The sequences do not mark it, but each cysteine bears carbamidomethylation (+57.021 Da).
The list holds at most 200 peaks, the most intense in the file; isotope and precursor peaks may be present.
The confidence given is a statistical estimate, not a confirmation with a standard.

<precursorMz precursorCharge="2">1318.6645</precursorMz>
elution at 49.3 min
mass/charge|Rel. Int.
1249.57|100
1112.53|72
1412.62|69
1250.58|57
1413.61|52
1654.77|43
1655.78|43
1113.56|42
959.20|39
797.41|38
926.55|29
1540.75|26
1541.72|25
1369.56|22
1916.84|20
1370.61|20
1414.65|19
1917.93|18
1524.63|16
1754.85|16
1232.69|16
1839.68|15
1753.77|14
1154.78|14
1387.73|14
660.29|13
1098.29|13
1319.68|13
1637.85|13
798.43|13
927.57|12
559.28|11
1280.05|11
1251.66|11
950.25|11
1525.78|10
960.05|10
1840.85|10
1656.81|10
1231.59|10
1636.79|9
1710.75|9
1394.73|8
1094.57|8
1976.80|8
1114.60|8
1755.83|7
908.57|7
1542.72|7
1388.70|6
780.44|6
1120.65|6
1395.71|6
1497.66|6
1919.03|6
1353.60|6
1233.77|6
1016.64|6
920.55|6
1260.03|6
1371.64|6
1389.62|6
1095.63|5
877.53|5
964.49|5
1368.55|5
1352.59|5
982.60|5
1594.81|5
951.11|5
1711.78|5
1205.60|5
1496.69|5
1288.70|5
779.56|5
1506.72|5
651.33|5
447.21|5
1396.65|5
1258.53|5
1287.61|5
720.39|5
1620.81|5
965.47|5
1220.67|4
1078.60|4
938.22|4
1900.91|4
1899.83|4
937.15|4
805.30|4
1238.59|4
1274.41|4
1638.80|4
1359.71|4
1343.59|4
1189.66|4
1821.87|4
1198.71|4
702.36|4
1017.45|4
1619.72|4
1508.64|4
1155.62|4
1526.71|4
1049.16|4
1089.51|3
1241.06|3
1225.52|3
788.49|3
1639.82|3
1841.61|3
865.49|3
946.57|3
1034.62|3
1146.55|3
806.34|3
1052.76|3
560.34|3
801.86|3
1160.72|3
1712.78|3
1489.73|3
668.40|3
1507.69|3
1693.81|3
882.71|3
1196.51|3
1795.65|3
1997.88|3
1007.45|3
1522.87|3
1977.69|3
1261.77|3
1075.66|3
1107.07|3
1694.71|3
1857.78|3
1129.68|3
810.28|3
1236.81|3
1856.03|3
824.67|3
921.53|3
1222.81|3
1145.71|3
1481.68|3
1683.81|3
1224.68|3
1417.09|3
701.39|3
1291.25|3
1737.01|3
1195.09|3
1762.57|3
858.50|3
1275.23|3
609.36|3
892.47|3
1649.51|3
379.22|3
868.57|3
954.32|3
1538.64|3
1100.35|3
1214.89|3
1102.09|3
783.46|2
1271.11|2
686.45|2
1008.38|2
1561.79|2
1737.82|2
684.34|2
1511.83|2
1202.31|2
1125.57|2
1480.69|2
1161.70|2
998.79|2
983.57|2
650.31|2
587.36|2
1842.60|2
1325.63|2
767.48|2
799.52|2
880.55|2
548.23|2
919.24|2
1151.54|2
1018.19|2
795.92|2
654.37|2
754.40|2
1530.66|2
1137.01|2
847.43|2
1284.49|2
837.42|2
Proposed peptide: ATGVLYDYVNKYHWEHTGLTLR (confidence 99%)
Chemical formula: C122H178N32O34
Calculated monoisotopic mass: 2635.3183 Da
Intensity explained: 62%
Bond coverage: 14 of 21
Organism: Homo sapiens
Stretches of unproven order: A1-T2, G3-V4, Y6-D7, G18-R22
Identified fragments: y5 559.28 | y6 660.29 | y7 797.41 | y8 926.55 | y9 1112.53 | y10 1249.57 | y11 1412.62 | y12 1540.75 | y13 1654.77 | y14 1753.77 | y15 1916.84 | y15++ 959.20 | y17++ 1098.29 | y18++ 1154.78 | y20++ 1232.69 | b12 1387.73 | b13 1524.63 | b14 1710.75 | b15 1839.68 | b16 1976.80 | y9-H2O 1094.57 | y13-H2O 1636.79 | y13-NH3 1637.85 | y15-NH3 1899.83 | b7-H2O 702.36 | b9-H2O 964.49 | b12-H2O 1369.56 | b13-H2O 1506.72 | b14-NH3 1693.81 | b15-H2O 1821.87 | y10-H2O or b21++ 1231.59 | y5 isotope 560.34 | y7 isotope 798.43 | y8 isotope 927.57 | y9-H2O isotope 1095.63 | y9 isotope 1113.56 | y10 isotope 1250.58 | b12 isotope 1388.70 | y11 isotope 1413.61 | b13 isotope 1525.78 | y12 isotope 1541.72 | y13-NH3 isotope 1638.80 | y13 isotope 1655.78 | b14-NH3 isotope 1694.71 | b14 isotope 1711.78 | y14 isotope 1754.85 | b15 isotope 1840.85 | y15-NH3 isotope 1900.91 | y15 isotope 1917.93 | b16 isotope 1977.69

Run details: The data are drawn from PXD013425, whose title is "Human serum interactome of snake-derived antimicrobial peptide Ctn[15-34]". Sample species: Homo sapiens. Digestion: trypsin. Tandem mass spectra were obtained on LTQ Orbitrap Velos by means of CID fragmentation. MS2 resolution: low (0.5 m/z tolerance).